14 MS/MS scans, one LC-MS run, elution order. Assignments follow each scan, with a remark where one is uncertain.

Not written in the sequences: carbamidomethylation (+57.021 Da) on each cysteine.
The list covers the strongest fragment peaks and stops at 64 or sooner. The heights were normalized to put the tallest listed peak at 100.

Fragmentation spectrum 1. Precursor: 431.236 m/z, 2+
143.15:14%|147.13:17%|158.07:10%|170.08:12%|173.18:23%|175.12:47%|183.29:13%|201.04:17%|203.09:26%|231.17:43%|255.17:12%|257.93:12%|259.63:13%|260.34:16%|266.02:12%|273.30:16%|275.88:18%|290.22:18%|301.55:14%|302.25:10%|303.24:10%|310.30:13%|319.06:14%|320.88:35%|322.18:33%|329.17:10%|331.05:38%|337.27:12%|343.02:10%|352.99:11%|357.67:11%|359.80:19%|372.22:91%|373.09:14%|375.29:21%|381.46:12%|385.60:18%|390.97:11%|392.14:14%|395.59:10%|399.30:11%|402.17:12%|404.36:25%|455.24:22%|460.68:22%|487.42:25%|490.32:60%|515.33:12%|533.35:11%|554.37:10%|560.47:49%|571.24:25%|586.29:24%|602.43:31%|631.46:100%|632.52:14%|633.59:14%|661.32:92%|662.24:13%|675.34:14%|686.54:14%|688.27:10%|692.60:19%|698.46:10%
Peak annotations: no assignments
Putative peptide: no confident match

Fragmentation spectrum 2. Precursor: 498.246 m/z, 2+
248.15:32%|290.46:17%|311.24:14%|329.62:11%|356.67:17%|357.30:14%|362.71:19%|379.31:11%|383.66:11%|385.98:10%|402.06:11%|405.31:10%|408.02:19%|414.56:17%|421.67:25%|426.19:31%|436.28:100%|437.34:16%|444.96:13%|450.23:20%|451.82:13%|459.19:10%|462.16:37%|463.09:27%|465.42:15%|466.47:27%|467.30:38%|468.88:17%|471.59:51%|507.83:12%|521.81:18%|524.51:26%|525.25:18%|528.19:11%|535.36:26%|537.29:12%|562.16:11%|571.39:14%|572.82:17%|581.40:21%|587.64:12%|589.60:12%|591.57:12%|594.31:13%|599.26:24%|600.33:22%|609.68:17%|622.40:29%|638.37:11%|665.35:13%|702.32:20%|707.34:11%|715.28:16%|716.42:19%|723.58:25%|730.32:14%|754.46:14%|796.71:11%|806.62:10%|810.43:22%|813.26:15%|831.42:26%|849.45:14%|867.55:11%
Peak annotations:
- y(2), 248.15
- y(3), 379.31
- y(4), 436.28
- y(5), 535.36
- y(6), 622.40
- y(8), 810.43
- y(9), 867.55
- b(9), 849.45
- b(4)-NH3, 357.30
- b(9)-H2O, 831.42
- y(4) iso1, 437.34
Putative peptide: QGSTSVGMTK
Confidence: near certain
Modifications: none
Bond coverage: 8 of 9
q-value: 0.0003
Source protein: G protein regulated inducer of neurite outgrowth 1 (GPRIN1, F1N748)
Order not fixed by the main ion series: S3-T4

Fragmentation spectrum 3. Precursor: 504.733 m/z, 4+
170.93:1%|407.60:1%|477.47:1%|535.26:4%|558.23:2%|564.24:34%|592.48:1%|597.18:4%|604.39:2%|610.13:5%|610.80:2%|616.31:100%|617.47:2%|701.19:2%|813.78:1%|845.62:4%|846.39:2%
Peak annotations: no assignments
Putative peptide: unknown

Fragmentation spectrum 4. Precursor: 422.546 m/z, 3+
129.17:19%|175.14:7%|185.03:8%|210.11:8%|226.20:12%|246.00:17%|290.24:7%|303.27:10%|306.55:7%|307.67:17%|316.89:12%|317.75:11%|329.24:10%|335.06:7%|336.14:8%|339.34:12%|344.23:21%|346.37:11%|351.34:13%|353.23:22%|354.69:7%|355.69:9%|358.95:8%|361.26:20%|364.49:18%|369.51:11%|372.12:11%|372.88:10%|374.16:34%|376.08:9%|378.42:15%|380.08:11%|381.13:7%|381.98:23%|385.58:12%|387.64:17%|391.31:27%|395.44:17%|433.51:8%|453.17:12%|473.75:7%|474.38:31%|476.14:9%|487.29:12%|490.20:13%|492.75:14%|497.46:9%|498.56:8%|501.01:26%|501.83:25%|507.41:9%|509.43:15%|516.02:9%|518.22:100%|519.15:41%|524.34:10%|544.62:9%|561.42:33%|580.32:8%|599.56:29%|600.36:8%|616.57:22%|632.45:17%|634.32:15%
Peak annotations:
- y(3), 361.26
- y(4), 474.38
- y(5), 561.42
- y(6), 632.45
- y(6)++, 316.89
- y(7)++, 374.16
- b(3), 303.27
- b(6), 634.32
- b(7)++, 353.23
- y(1)-H2O, 129.17
- y(3)-NH3 or b(7)-H2O++, 344.23
Putative peptide: SKSESDASLDVK
Confidence: near certain
Modifications: none
Bond coverage: 6 of 11
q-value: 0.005
Source protein: Ankyrin 2 (ANK2, A0AAA9T728)
Order not fixed by the main ion series: S1-S3, E4-S5, D10-K12

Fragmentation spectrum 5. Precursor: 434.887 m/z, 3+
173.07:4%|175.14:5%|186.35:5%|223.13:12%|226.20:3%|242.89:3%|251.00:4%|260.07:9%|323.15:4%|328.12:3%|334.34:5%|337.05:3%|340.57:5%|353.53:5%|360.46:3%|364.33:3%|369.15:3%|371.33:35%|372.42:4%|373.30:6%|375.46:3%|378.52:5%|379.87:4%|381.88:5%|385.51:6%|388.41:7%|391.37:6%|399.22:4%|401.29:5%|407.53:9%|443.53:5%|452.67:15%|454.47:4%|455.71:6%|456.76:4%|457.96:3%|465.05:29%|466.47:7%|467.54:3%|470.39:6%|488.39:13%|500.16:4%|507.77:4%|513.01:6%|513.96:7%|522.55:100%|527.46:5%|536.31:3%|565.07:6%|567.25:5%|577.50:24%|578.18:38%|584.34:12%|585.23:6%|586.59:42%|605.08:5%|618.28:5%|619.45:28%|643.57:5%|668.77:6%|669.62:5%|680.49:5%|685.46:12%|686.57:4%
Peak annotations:
- y(1), 175.14
- y(3), 371.33
- y(4), 470.39
- y(5), 527.46
- y(6), 584.34
- y(7), 685.46
- y(8)++, 407.53
- y(9)++, 465.05
- y(10)++, 522.55
- y(11)++, 586.59
- b(2), 260.07
- b(5), 618.28
- y(11)-H2O++, 577.50
- y(3) iso1, 372.42
- y(6) iso1, 585.23
- y(7) iso1, 686.57
Putative peptide: MQDDKTGGVPVR
Confidence: near certain
Modifications: none
Bond coverage: 10 of 11
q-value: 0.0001
Source protein: Regulator of G protein signaling 6 (RGS6, A0A3Q1LTJ9)
Order not fixed by the main ion series: P10-V11

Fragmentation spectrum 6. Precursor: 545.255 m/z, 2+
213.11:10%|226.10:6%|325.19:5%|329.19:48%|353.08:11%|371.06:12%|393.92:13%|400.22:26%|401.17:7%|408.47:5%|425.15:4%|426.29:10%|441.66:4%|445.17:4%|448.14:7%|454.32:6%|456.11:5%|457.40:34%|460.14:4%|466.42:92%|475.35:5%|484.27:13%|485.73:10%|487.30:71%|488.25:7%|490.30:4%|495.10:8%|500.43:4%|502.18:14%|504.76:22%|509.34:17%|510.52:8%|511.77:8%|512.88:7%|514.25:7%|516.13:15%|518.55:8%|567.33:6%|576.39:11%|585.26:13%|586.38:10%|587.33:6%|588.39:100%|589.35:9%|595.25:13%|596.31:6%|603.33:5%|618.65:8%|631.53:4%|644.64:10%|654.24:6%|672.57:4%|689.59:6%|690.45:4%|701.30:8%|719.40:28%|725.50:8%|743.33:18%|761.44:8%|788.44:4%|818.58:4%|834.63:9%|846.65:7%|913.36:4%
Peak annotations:
- y(3), 329.19
- y(4), 400.22
- y(5), 487.30
- y(6), 588.39
- y(7), 719.40
- y(9)++, 466.42
- b(4), 371.06
- b(5), 502.18
- b(6), 603.33
- b(8), 761.44
- y(9)-H2O, 913.36
- y(9)-H2O++, 457.40
- b(4)-H2O, 353.08
- b(5)-H2O, 484.27
- b(6)-H2O, 585.26
- b(8)-H2O, 743.33
- y(4) iso1, 401.17
- y(5) iso1, 488.25
- y(6) iso1, 589.35
Putative peptide: TGPDMTSAPGR
Confidence: near certain
Modifications: none
Bond coverage: 6 of 10
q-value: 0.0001
Source protein: Rabphilin-3A (RPH3A, Q06846)
Order not fixed by the main ion series: T1-G2, P3-D4, P9-R11

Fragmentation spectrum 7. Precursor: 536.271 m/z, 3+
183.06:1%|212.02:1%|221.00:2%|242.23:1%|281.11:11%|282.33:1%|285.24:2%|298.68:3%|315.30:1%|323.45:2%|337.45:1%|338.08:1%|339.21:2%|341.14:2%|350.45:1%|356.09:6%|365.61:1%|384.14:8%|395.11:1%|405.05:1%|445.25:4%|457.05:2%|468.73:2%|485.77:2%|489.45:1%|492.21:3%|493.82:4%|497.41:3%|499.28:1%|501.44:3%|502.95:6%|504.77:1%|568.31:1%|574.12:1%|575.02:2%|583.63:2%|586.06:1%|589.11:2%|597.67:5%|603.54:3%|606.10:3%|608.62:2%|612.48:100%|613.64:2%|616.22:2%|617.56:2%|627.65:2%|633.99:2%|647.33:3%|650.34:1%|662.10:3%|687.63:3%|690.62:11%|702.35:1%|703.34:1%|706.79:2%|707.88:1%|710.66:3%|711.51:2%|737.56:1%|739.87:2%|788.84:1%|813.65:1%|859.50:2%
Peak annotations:
- y(13)++, 612.48
- y(14)++, 662.10
- y(15)++, 690.62
- y(16)+++, 493.82
- b(4), 285.24
- b(5), 384.14
Putative peptide: AGVGVPGSSSPHPGTGSR
Confidence: very likely
Modifications: none
Bond coverage: 4 of 17
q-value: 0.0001
Source protein: Arf-GAP with GTPase, ANK repeat and PH domain-containing protein 2 (AGAP2, E1BIQ2)
Order not fixed by the main ion series: A1-G2, P6-R18

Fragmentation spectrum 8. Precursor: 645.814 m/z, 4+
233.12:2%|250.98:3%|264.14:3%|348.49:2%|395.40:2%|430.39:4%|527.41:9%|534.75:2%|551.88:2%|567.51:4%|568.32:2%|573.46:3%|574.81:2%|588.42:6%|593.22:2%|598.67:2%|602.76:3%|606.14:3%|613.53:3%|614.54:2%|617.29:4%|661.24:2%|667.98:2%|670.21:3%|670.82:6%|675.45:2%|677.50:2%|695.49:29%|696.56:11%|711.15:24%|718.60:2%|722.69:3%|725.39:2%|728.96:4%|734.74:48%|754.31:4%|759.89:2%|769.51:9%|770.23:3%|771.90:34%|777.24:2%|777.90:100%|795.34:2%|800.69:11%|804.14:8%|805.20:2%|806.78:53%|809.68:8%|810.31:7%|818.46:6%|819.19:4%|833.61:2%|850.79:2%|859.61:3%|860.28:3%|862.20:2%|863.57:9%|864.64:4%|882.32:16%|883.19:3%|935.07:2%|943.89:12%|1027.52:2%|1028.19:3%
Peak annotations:
- y(4), 430.39
- y(5), 527.41
- y(7), 695.49
- y(9), 863.57
- y(15)++, 769.51
- y(18)++, 882.32
- y(21)+++, 711.15
- y(22)+++, 734.74
- y(24)+++, 806.78
- b(7), 818.46
- b(16)++, 859.61
- b(18)++, 943.89
- y(7) iso1, 696.56
- y(9) iso1, 864.64
Putative peptide: YSEATEHPGAPPSHQQPAPAPPSAR
Confidence: near certain
Modifications: none
Bond coverage: 9 of 24
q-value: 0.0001
Source protein: Microtubule associated protein 6 (MAP6, E1B919)
Order not fixed by the main ion series: S2-E3, T5-H7, P8-A10, P11-Q16, P17-A18, P19-A20, P22-R25

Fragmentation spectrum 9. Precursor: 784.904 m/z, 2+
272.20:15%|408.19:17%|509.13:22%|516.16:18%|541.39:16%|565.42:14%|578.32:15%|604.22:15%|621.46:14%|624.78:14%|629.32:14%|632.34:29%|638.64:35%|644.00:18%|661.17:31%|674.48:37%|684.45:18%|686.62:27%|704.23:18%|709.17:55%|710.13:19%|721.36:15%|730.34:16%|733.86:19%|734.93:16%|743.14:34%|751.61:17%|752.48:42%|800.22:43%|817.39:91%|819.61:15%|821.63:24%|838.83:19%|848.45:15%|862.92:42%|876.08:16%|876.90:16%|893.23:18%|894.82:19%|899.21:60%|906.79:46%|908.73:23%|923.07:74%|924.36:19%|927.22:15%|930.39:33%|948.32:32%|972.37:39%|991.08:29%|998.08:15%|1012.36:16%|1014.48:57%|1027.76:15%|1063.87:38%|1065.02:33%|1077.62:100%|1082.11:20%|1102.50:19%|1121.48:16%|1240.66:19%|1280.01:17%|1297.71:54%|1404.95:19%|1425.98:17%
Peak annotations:
- y(2), 272.20
- y(5), 629.32
- y(6), 730.34
- y(7), 817.39
- y(8), 930.39
- y(9), 1077.62
- y(10), 1240.66
- b(6), 752.48
- b(11), 1297.71
Putative peptide: SQIYFLSTEDLPR
Confidence: near certain
Modifications: none
Bond coverage: 7 of 12
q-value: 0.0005
Source protein: A-type potassium channel modulatory protein DPP6 (DPP6, P42659)
Order not fixed by the main ion series: S1-I3, E9-L11, P12-R13

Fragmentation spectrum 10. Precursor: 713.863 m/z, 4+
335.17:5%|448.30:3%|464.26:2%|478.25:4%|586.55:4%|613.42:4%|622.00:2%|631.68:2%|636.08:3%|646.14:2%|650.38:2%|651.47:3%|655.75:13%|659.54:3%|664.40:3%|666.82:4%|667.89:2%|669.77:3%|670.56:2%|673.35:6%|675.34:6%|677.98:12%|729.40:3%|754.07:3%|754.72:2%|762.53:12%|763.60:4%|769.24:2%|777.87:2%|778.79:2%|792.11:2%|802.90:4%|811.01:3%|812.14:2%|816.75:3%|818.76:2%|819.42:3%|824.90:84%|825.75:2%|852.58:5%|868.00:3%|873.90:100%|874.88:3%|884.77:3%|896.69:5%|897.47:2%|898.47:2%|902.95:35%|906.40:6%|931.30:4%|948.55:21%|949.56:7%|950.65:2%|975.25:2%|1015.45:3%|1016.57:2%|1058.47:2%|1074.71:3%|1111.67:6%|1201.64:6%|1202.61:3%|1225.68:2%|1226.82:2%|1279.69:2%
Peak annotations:
- y(7), 852.58
- y(8), 1015.45
- y(9), 1201.64
- y(21)+++, 824.90
- b(18)++, 1074.71
- b(23)+++ or y(23)+++, 902.95
- y(8) iso1, 1016.57
- y(9) iso1, 1202.61
Putative peptide: FSFPDELRPAVVHGVWYFNSPYPK
Confidence: near certain
Modifications: none
Bond coverage: 5 of 23
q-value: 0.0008
Source protein: Myelin associated glycoprotein (MAG, A0AAA9TU91)
Order not fixed by the main ion series: F1-F3, P4-V15, N19-K24

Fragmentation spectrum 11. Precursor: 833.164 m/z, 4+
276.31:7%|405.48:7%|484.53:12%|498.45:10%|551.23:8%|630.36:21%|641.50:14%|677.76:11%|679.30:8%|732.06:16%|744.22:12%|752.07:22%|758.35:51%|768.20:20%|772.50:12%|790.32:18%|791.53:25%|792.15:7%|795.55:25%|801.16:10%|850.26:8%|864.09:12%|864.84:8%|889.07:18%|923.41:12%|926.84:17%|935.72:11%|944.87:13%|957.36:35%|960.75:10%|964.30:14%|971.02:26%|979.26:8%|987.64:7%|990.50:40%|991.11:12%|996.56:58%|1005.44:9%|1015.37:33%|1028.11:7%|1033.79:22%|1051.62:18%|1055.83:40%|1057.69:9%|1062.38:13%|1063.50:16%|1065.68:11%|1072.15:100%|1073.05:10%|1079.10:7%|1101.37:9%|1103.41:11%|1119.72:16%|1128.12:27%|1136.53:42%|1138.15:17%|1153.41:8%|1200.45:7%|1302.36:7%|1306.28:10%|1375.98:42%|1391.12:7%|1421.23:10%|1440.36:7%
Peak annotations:
- y(8), 957.36
- y(11), 1200.45
- y(18)++, 979.26
- y(26)+++, 944.87
- b(5), 498.45
- b(10), 996.56
- b(16)++, 864.09
- b(20)++, 1065.68
- b(25)++, 1302.36
- b(26)++, 1375.98
- b(19)-H2O++, 991.11
- b(27)-H2O++, 1440.36
Putative peptide: MVIPGGIDVNTYLQKPSQGMTAADDFFQGTK
Confidence: very likely
Modifications: none
Bond coverage: 8 of 30
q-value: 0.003
Source protein: Dihydropyrimidinase-related protein 1 (CRMP1, A0AAA9TEG5)
Order not fixed by the main ion series: M1-G5, G6-N10, T11-L13, Q14-P16, S17-M20, T21-A23, F27-K31

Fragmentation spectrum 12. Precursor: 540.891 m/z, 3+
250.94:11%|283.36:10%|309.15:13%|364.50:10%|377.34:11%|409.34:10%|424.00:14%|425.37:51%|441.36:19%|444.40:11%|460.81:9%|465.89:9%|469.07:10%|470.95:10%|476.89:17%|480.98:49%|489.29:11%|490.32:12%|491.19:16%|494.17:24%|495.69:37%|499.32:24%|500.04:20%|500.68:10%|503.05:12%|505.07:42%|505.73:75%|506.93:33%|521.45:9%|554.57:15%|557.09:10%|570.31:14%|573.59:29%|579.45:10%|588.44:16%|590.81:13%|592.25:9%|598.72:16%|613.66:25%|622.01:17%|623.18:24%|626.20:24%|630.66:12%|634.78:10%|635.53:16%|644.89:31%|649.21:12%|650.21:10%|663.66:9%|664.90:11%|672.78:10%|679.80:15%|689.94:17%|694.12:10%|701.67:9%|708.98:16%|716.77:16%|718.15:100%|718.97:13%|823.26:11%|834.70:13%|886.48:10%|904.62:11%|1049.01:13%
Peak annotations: no assignments
Putative peptide: no reliable match

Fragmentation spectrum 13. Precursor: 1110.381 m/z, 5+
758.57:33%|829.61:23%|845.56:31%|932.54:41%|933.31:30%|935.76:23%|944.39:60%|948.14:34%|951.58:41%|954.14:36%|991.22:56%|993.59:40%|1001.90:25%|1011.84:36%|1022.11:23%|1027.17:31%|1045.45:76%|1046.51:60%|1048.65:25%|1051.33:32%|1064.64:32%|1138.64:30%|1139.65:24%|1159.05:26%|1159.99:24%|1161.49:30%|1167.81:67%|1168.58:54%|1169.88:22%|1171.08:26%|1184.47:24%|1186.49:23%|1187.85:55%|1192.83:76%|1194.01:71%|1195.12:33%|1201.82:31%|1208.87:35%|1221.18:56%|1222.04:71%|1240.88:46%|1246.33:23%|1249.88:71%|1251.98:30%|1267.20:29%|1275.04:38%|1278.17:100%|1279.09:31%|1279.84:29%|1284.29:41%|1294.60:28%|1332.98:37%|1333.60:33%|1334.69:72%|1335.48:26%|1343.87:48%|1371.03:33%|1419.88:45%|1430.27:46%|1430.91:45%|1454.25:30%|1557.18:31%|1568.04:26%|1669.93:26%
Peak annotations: no assignments
Putative peptide: no peptide assigned

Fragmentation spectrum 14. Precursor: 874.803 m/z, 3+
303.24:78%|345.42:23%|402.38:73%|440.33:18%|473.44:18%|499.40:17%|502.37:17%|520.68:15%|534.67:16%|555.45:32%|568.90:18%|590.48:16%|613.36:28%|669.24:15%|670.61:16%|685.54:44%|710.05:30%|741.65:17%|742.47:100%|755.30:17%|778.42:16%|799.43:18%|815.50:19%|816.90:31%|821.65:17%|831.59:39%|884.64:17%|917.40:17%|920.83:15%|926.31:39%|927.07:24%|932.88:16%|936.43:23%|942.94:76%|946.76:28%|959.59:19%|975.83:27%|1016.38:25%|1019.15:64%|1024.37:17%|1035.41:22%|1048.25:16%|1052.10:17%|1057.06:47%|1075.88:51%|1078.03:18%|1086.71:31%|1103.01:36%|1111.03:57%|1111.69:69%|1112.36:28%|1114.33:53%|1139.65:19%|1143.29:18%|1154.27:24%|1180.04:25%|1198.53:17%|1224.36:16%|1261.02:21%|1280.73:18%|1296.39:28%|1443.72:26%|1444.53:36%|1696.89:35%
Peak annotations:
- y(3), 345.42
- y(4), 402.38
- y(5), 473.44
- y(7), 685.54
- y(8), 742.47
- y(13)++, 590.48
- y(23)++, 1114.33
- y(25)++, 1261.02
- b(13), 1443.72
- b(15)++, 799.43
- b(16), 1696.89
- b(17)++, 884.64
- b(20)++, 1019.15
- b(21)++, 1075.88
- b(22)++, 1111.03
- b(23)++, 1139.65
- b(10)-H2O, 1016.38
Putative peptide: TFFPGQGNNAYVFPGVALGVIAGGIR
Confidence: very likely
Modifications: none
Bond coverage: 12 of 25
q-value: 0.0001
Source protein: Malic enzyme (ME3, A0AAA9S9H4)
Order not fixed by the main ion series: P4-F13, P14-G15, G24-R26

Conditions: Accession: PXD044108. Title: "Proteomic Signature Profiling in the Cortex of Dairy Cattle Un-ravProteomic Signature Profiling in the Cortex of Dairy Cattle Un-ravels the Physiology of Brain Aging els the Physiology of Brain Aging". The biological source of the sample is Bos taurus. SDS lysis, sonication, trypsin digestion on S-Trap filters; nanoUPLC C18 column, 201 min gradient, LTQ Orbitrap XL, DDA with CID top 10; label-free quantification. The sample: material: brain cortex; health: healthy; treatment: adult (7-12 years). The digestion used trypsin. Precursors were fragmented using CID. Expect fragment mass errors of up to 0.5 m/z.